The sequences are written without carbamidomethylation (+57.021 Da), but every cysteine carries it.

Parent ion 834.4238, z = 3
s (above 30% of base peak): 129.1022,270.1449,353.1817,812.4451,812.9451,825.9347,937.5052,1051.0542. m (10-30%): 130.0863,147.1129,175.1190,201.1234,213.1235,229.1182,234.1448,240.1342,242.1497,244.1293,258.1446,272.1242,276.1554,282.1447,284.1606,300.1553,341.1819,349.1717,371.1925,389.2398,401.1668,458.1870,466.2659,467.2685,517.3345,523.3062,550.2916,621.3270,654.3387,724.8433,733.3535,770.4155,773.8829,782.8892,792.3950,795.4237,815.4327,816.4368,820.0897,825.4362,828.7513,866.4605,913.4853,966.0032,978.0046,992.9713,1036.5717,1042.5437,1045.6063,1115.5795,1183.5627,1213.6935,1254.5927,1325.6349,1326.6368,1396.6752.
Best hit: [Carbamyl]-DLEGLSQRHEEKVAAYDKLEK, 99%
Modified residues: carbamylation on the N-terminus | Formula: C107H173N31O38 | Calculated monoisotopic mass: 2500.2558 Da | Matched intensity: 41% | Cleavages seen: 12 of 20 | Neutral mass: 2500.250 Da | Order taken from the database: D1-L2, S6-K12, Y16-D17
Fragment assignments:
y1-18	129.1022
y1-17	130.0863
y1	147.1129
int. VAA	242.1497
a2	244.1293
y2-18	258.1446
b2	272.1242
y2	276.1554
int. LEG-18	282.1447
int. LEG	300.1553
y3	389.2398
b3	401.1668
b4	458.1870
y4	517.3345
b12-17(2+)	724.8433
b12(2+)	733.3535
b13-18(2+)	773.8829
b13(2+)	782.8892
y6	795.4237
precursor-17(3+)	828.7513
y7	866.4605
y15-18(2+)	913.4853
y8	937.5052
y16(2+)	966.0032
b17(2+)	992.9713
y9	1036.5717
y18-17(2+)	1042.5437
y18(2+)	1051.0542
y19(2+)	1115.5795

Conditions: Sample organism: Homo sapiens. Conditions of this sample: clinical group: histologically normal; time: adult; material: natural killer cells; extract: basic reversed-phase peptide fractionation; method: basic reversed-phase fractionation, LTQ Orbitrap Elite; fraction: 21. Enzyme: trypsin. Note that fragmentation was by HCD.